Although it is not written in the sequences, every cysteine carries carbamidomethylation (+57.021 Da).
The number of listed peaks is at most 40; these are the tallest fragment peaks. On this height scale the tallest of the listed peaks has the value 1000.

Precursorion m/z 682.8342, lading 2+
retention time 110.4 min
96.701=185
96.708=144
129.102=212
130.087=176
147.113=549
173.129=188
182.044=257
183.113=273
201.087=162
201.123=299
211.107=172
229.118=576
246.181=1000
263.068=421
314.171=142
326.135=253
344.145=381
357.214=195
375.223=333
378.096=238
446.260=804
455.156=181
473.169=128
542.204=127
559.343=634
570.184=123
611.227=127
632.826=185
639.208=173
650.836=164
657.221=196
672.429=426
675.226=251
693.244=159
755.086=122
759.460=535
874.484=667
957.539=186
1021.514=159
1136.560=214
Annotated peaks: 129.10 y1-H2O | 130.09 y1-NH3 | 147.11 y1 | 201.09 internal AE | 201.12 a2 | 211.11 b2-H2O | 229.12 b2 | 246.18 y2 | 263.07 internal DM(+15.99) | 314.17 internal IAE | 326.14 b3-H2O | 344.15 b3 | 357.21 y3-H2O | 375.22 y3 | 378.10 internal DM(+15.99)D | 446.26 y4 | 473.17 b4-H2O | 559.34 y5 | 650.84 precursor-CH4SO²⁺ | 672.43 y6 | 675.23 b6-H2O | 693.24 b6 | 759.46 y7 | 874.48 y8 | 1021.51 y9 | 1136.56 y10
Assignment: (+27.99)-SLDM(+15.99)DSIIAEVK, probability 80%; S(+27.99)LDM(+15.99)DSIIAEVK, probability 5%
Protein: Keratin, type II cytoskeletal 8 (KRT8, P05787) | Taxon: Homo sapiens | Precursor neutral mass: 1363.654 Da

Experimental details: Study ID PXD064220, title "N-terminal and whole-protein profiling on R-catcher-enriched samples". The origin of the sample is Homo sapiens. Sample conditions: material: cell line lysate, R-catcher-enriched proteins; treatment: R-catcher pull-down (N-terminal arginylation binder); extract: whole-protein tryptic digest, high-pH RPLC fractionated; fraction: high-pH fraction 04. The proteins underwent trypsin digestion. Peptides were fragmented with HCD and the spectra were recorded on Q Exactive.